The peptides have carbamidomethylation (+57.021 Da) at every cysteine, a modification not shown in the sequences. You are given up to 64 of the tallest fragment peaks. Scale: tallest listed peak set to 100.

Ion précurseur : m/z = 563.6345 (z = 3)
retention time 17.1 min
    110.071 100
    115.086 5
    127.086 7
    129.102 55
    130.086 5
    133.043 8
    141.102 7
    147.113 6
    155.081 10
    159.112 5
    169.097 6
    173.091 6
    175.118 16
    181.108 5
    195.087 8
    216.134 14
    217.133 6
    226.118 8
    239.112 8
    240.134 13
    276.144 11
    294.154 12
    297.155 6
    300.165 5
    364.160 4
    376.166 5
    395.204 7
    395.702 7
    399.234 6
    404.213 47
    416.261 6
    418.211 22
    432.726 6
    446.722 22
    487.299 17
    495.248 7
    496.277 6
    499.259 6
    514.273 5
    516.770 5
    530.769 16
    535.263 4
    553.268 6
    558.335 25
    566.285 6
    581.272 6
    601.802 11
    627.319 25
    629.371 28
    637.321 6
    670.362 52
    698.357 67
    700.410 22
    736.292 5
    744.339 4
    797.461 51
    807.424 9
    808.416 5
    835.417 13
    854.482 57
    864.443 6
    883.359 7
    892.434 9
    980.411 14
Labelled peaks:
| m/z | ion |
|---|---|
| 175.118 | y1+ +R |
| 416.261 | y4+ +VAA |
| 487.299 | y5+ +A |
| 558.335 | y6+ +A |
| 629.371 | y7+ +A |
| 700.410 | y8+ +A |
| 797.461 | y9+ +P |
| 399.234 | y9++ |
| 854.482 | y10+ +G |
| 496.277 | y11++ +H |
| 499.259 | b5+ |
| 627.319 | b6+ +Q |
| 698.357 | b7+ +A |
| 835.417 | b8+ +H |
| 418.211 | b8++ |
| 892.434 | b9+ +G |
| 446.722 | b9++ |
| 495.248 | b10++ +P |
| 530.769 | b11++ +A |
| 566.285 | b12++ +A |
| 601.802 | b13++ +A |
| 637.321 | b14++ +A |
| 300.165 | y3-NH3+ |
| 173.091 | a2+ |
| 670.362 | a7+ |
| 807.424 | a8+ |
| 864.443 | a9+ |
| 127.086 | GP-CO internal |
| 141.102 | PA-CO internal |
| 155.081 | GP internal |
| 169.097 | PA internal |
| 195.087 | HG internal |
| 226.118 | GPA internal |
| 240.134 | PAA internal |
| 297.155 | GPAA internal |
| 110.071 | Imm-H |
Assignment: AERAAQAHGPAAAAVAAR
Match confidence: near certain
Next best: none close
Theoretical neutral mass: 1687.8866 Da; Mass error: -2.9 ppm; Matched intensity: 71%; Bonds covered: 11 of 17; Neutral mass: 1687.882 Da; Order not fixed by the main ion series: A1-A5, V15-A17

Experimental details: The sample: run type: standard. Precursor fragmentation: HCD. Origin: chemical peptide synthesis.